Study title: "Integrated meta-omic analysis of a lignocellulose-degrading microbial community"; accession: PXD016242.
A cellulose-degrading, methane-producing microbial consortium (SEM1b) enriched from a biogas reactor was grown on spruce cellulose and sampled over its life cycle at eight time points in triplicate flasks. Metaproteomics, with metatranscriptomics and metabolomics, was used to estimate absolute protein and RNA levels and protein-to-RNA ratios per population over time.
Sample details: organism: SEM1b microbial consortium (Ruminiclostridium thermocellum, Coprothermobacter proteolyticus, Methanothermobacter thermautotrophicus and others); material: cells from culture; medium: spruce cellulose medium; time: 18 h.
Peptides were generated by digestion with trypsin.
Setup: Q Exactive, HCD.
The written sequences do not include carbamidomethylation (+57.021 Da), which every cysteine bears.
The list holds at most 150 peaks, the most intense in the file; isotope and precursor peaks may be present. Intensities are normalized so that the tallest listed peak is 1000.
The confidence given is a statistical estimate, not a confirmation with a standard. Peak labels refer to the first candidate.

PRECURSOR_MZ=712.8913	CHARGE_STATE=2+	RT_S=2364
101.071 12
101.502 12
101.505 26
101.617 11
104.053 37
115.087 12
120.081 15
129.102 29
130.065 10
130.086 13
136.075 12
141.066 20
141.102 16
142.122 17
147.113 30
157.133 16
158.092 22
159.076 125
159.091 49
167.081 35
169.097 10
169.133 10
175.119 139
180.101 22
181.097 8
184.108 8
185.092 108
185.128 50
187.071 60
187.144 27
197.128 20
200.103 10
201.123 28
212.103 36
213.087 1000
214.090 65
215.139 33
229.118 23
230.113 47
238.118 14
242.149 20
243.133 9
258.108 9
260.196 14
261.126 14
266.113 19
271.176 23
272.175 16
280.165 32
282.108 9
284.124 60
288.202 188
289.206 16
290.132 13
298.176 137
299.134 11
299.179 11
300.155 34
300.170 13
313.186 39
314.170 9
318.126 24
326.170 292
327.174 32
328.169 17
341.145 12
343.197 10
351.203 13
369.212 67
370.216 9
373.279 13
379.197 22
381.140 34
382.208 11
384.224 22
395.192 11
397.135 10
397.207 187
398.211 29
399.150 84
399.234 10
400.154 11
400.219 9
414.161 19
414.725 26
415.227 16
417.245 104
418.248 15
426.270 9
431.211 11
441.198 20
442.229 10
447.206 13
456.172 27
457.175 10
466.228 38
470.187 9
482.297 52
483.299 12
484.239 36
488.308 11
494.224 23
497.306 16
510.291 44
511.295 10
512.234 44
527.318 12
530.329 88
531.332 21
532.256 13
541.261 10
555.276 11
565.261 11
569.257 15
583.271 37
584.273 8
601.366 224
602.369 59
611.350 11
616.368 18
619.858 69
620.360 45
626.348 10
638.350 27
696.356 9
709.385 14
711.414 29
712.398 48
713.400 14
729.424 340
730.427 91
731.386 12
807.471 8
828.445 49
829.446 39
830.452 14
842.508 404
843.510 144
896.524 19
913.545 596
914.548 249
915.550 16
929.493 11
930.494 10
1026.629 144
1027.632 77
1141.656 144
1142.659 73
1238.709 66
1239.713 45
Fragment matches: y1 +R = 175.119; y2 +L = 288.202; y3 +E = 417.245; y4 +I = 530.329; y5 +A = 601.366; y6 +Q = 729.424; y7 +L = 842.508; y8 +A = 913.545; y9 +I = 1026.629; y10 +D = 1141.656; y11 +P = 1238.709; y11^2 = 619.858; b2 +DA = 187.071; b3 +P = 284.124; b4 +D = 399.150; b5 +I = 512.234; b6 +A = 583.271; b7 +L = 696.356; y1-NH3 = 158.092; y2-NH3 = 271.176; y3-H2O = 399.234; y3-NH3 = 400.219; y8-NH3 = 896.524; y11-NH3^2 = 611.350; b3-H2O = 266.113; b4-H2O = 381.140; b5-H2O = 494.224; b6-H2O = 565.261; a2 = 159.076; a5 = 484.239; a6 = 555.276; internal AP-CO = 141.102; internal IA-CO = 157.133; internal AP = 169.097; internal PD-CO = 185.092; internal IA = 185.128; internal QA = 200.103; internal DI-CO = 201.123; internal PD = 213.087; internal DI = 229.118; internal LQ = 242.149; internal IE = 243.133; internal DIA = 300.155; internal ALQ = 313.186; internal AIE = 314.170; internal PDI = 326.170; internal ALQA = 384.224; internal APDI = 397.207; internal IALQ = 426.270; internal QAIE = 442.229; internal PDIAL = 510.291; internal PDIALQ = 638.350; imm Q = 101.071; internal PD iso1 = 214.090; y2 iso1 = 289.206; internal PDI iso1 = 327.174; internal APDI iso1 = 398.211; b4 iso1 = 400.154; y3 iso1 = 418.248; internal PDIAL iso1 = 511.295; y4 iso1 = 531.332; b6 iso1 = 584.273; y5 iso1 = 602.369; y11^2 iso1 = 620.360; y6 iso1 = 730.427; y7 iso1 = 843.510; y8 iso1 = 914.548; y8 iso2 = 915.550; y9 iso1 = 1027.632; y10 iso1 = 1142.659; y11 iso1 = 1239.713
Sequences that fit:
#1 DAPDIALQAIELR (99%)
Monoisotopic mass: 1423.7671 Da; Precursor error: +0.7 ppm; Explained intensity: 79%; Bonds covered: 11 of 12; Taxon: Methanothermobacter thermautotrophicus; Observed mass: 1423.768 Da
Likely also present: LTMWIM[Oxidation]PNSDTPDQDLLK (3+, m/z 712.01): y1 = 147.113; b2 = 215.139; y2 = 260.196; y3 = 373.279; y4 = 488.308; b4 = 532.256; y5 = 616.368; y7 = 828.445; y8 = 929.493